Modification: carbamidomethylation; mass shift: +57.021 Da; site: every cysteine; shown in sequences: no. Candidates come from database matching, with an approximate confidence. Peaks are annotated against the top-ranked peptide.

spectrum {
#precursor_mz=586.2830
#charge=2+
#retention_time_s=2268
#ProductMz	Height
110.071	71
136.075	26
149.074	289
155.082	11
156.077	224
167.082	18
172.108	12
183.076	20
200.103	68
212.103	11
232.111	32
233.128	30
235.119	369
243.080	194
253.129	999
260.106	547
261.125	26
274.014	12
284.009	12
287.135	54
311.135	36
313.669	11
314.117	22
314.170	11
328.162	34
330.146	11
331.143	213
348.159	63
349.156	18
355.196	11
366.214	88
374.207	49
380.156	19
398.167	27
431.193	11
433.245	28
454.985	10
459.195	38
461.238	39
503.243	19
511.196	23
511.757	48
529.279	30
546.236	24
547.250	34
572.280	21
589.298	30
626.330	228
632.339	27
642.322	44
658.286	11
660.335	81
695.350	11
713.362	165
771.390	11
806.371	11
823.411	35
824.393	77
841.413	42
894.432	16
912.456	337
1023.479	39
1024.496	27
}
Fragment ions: {"156.08": "y1 +H", "253.13": "y2 +P", "366.21": "y3 +L", "529.28": "y4 +Y", "626.33": "y5 +P", "313.67": "y5^2+", "713.36": "y6 +S", "841.41": "y7 +Q", "912.46": "y8 +A", "260.11": "b2 +MQ", "331.14": "b3 +A", "546.24": "b5 +QS", "235.12": "y2-H2O", "695.35": "y6-H2O", "823.41": "y7-H2O", "824.39": "y7-NH3", "1023.48": "y9-NH3", "511.76": "y9-H2O^2+", "243.08": "b2-NH3", "314.12": "b3-NH3", "232.11": "a2", "172.11": "int QA-CO", "200.10": "int QA", "233.13": "int PY-CO", "261.13": "int PY", "287.14": "int AQS", "328.16": "int QAQ", "374.21": "int PYL", "461.24": "int SPYL", "110.07": "H immonium", "136.08": "Y immonium"}
Putative IDs:
1. MQAQSPYLPH (firm, 99%)
Explained intensity: 80%
Cleavages seen: 8 of 9
Protein: Solute carrier family 25 member 43 (SLC25A43, Q8WUT9)
Species: Homo sapiens
Observed mass: 1170.551 Da
Order taken from the database: M1-Q2

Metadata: Organism: Homo sapiens. For these spectra the fragmentation method was HCD.